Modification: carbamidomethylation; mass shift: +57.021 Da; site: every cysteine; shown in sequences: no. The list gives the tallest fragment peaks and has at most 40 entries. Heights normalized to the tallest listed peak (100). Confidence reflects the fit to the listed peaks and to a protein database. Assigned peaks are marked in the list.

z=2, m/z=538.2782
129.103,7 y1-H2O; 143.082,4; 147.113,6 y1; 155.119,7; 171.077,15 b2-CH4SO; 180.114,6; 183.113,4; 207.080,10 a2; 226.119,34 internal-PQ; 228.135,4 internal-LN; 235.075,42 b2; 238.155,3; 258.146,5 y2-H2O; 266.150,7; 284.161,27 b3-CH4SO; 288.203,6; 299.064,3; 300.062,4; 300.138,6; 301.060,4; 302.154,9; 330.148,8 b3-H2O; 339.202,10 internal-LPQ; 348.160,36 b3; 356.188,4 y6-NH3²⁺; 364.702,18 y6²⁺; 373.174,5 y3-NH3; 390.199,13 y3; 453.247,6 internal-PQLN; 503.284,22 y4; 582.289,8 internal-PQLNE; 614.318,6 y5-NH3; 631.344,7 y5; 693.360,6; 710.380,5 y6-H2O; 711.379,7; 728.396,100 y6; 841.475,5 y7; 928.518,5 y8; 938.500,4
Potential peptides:
1. M(ox)SLPQLNEK, secure, 99%
Mods: oxidation on M1; Bonds covered: 7 of 8; Protein: Cdc42 effector protein 4 (CDC42EP4, Q9H3Q1); Position in protein: 117-125; Neutral mass: 1074.542 Da

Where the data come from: Sample origin: Homo sapiens. Fragmentation = HCD.